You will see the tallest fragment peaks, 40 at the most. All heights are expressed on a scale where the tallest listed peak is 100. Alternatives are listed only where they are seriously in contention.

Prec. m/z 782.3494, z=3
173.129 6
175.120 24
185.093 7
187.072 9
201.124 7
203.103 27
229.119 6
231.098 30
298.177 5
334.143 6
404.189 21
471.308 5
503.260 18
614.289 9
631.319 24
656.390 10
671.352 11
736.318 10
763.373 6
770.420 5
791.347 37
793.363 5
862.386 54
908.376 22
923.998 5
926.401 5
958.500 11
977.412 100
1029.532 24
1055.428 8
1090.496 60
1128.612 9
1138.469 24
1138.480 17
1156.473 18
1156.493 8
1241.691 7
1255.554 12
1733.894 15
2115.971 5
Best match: TEFDKDN[Deamidated]GFTVLDAC[Carbamidomethyl]QVNDR
Est. probability: 0.95
Molecular formula: C98H149N27O38S
Precursor error: -0.6 ppm
Matched intensity: 73%
Backbone bonds with an ion: 12 of 19
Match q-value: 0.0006
Measured neutral mass: 2344.026 Da
Order not fixed by the main ion series: T1-E2, F3-D6, N7-F9, N18-D19
Peak assignments:
977.41: y8
1090.50: y9
862.39: y7
791.35: y6
231.10: b2
203.10: a2
631.32: y5
1138.47: b10-18
175.12: y1
404.19: y3
503.26: y4
1156.47: b10
1255.55: b11
736.32: b6
187.07: DA internal
614.29: y5-17
1055.43: b9
201.12: TV internal
173.13: TV-28 internal
229.12: LD internal

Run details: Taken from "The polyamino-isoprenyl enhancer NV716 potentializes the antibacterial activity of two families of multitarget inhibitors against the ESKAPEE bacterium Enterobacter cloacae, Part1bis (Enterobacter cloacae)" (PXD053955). Sample species: Enterobacter cloacae. Conditions of this sample: strain: ATCC 23355; material: cell lysate; extract: streptavidin enrichment of click-labelled proteins. The digest was prepared with trypsin. The peptides were measured on Q Exactive Plus. Fragment m/z values are singly charged equivalents where a charge could be assigned, and as recorded otherwise.